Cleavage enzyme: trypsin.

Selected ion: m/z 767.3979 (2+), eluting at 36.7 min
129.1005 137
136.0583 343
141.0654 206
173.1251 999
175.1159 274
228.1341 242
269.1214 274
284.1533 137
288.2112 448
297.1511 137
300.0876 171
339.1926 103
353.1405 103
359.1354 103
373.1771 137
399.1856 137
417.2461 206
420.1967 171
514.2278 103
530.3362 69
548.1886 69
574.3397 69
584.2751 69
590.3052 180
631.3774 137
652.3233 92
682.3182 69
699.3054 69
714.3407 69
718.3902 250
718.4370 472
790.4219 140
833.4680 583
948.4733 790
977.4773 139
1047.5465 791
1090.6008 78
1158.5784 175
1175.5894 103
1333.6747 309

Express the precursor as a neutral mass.
Applying (m/z − 1.00728) × 2 yields 1532.781 Da.

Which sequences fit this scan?
1. TVGTQVDDSTLELR, 0.99

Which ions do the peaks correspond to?
175.12 -> y1+; 288.21 -> y2+; 417.25 -> y3+; 530.34 -> y4+; 631.38 -> y5+; 718.39 -> y6+; 833.47 -> y7+; 948.47 -> y8+; 1047.55 -> y9+; 1175.59 -> y10+; 1333.67 -> y12+; 1158.58 -> y10-NH3+; 173.13 -> a2+; 228.13 -> internal-QV

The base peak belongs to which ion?
That's a2+ at m/z 173.1251, in other words the first 2 residues (TV), charge 1+, minus CO.

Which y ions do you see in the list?
y1, y2, y3, y4, y5, y6, y7, y8, y9, y10 and y12.

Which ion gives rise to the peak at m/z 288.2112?
At m/z 288.2112 the ion is y2+, which denotes the last 2 residues (LR), charge 1+.

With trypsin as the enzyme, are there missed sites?
Zero missed sites.